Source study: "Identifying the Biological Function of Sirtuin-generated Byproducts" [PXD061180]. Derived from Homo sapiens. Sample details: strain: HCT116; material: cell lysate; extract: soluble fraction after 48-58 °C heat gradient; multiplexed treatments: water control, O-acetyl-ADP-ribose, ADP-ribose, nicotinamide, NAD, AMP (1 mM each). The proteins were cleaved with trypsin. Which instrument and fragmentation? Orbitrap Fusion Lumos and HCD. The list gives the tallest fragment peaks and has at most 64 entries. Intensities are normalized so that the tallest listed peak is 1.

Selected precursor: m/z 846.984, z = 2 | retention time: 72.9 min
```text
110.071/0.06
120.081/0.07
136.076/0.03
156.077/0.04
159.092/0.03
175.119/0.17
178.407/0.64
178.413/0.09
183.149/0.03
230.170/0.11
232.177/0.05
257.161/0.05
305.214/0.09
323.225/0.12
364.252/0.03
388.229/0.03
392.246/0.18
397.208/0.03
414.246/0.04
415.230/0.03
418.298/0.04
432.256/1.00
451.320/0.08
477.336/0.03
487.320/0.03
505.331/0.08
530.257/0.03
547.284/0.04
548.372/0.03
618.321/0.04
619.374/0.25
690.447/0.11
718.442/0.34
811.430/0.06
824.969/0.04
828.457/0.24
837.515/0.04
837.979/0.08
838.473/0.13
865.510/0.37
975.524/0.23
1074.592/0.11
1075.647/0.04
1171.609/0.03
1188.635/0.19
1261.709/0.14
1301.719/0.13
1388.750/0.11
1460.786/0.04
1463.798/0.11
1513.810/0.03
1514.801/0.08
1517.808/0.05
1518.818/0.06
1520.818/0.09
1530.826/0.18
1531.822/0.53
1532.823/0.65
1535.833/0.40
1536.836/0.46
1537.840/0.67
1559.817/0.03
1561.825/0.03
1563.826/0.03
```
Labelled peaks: y(1) 175.119, y(4) 432.256, y(5) 547.284, y(6) 618.321, y(8) 828.457, y(9) 975.524, y(10) 1074.592, y(11) 1188.635, y(12) 1301.719, b(1) 392.246, b(2) 505.331, b(3) 619.374, b(4) 718.442, b(5) 865.510, b(7) 1075.647, b(9) 1261.709, y(2)-NH3 257.161, y(4)-H2O 414.246, y(4)-NH3 415.230, y(5)-NH3 530.257, y(8)-NH3 811.430, y(11)-NH3 1171.609, b(2)-H2O 487.320, a(1) 364.252, a(2) 477.336, a(4) 690.447, a(5) 837.515, p-H2O++ 837.979, p-NH3++ 838.473, int(PLAD) 397.208, immonium F 120.081, cleaved tag 305.214
Interpretation: [TMTpro]-SLNVFPLADGTVR, very strong
Modified residues: a TMTpro tag on the N-terminus | Formula: C70[13C]7H126N18[15N]2O22 | Backbone bonds with an ion: 9 of 12 | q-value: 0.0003 | Species: Homo sapiens | Precursor neutral mass: 1691.953 Da | Termini: one end was not made by the enzyme | Stretches of unproven order: P6-L7, G10-V12